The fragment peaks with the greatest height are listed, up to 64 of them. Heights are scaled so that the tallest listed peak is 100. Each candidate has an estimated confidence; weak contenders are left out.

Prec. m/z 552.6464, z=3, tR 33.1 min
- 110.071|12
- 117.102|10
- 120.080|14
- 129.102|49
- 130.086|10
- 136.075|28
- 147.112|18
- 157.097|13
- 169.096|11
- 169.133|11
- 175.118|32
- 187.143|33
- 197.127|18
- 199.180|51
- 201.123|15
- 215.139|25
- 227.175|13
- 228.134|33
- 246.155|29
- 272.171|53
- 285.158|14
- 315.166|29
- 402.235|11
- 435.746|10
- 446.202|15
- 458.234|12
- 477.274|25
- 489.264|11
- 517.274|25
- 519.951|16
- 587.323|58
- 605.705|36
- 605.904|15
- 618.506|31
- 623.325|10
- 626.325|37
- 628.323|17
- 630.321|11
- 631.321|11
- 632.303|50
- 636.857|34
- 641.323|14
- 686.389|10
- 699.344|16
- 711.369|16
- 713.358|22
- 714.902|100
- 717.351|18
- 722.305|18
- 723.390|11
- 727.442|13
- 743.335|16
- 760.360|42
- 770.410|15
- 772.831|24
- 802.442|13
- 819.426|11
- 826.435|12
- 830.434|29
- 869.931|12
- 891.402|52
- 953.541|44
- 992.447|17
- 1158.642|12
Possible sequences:
- VQGVVPVPERPPEPR: 0.99
PTMs: none
Formula: C74H122N22O21
Calculated mass: 1654.9155 Da
Precursor error: +1.1 ppm
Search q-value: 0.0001
Measured neutral mass: 1654.917 Da
Residues the ladder does not order: V1-Q2, P6-V7, P8-E13
Fragment assignments: 714.902 = y(13) 2+ | 587.323 = y(10) 2+ | 272.171 = y(2) | 636.857 = y(11) 2+ | 228.134 = b(2) | 175.118 = y(1) | 770.410 = y(14)-NH3 2+ | 285.158 = b(3) | 489.264 = y(8) 2+ | 686.389 = y(12) 2+

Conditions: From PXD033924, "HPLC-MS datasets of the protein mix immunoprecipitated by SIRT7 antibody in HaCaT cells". This sample is of Homo sapiens origin. Sample details: strain: HaCaT; material: keratinocyte cell lysate; medium: DMEM with 10% fetal bovine serum. Cleaved with trypsin. Recorded with HCD fragmentation (instrument: Orbitrap Fusion).